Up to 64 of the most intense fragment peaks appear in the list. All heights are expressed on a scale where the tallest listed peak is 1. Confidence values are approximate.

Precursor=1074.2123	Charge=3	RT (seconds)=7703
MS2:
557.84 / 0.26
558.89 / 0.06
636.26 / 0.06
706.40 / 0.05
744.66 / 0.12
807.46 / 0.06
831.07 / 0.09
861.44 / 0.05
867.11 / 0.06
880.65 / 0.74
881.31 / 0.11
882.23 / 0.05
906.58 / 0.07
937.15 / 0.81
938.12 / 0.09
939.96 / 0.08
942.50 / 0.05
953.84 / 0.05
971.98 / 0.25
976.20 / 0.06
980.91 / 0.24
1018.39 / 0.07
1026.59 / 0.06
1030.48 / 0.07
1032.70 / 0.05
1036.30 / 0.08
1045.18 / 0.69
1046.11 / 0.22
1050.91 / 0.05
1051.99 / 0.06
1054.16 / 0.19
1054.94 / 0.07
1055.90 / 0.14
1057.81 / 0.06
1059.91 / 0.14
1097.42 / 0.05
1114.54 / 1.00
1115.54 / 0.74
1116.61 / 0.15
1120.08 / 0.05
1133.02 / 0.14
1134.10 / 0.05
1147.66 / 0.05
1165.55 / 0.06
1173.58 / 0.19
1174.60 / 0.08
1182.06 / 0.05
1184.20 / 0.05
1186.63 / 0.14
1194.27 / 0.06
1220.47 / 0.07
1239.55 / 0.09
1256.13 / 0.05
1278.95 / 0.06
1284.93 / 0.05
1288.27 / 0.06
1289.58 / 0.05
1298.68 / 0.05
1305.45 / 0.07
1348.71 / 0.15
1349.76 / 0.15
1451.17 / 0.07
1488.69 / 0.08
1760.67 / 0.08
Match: [+229.1629]-ENYPC[+125.0477]LVDAEGDVISFPPITNSEK[+229.1629], good, 90%
Modifications: a TMT 6/10/11-plex tag on the N-terminus, N-ethylmaleimide on C5 and a TMT 6/10/11-plex tag on K24; Calculated monoisotopic mass: 3219.6051 Da; Protein match: Leucine-rich repeat-containing protein 47 (Lrrc47, Q505F5); Position in protein: 445-468; Measured neutral mass: 3219.615 Da; Residues the ladder does not order: E1-Y3, P4-V7, D8-E10, G11-D12, P17-I19, N21-K24
Annotation:
557.84  y8++
636.26  b3
706.40  y4
807.46  y5
831.07  b12++
867.11  y14++
880.65  b13++
937.15  b14++
980.91  b15++
1045.18  b16-H2O++
1054.16  b16++
1114.54  y8
1115.54  y8 isotope
1173.58  b7
1174.60  b7 isotope
1348.71  y10
1349.76  y10 isotope
1488.69  b10

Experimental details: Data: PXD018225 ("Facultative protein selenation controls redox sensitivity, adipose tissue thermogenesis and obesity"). Taxonomy: Mus musculus. The protease here was trypsin. Instrument: LTQ Orbitrap Velos, CID. Low-resolution MS/MS; allow 0.5 m/z on fragment masses.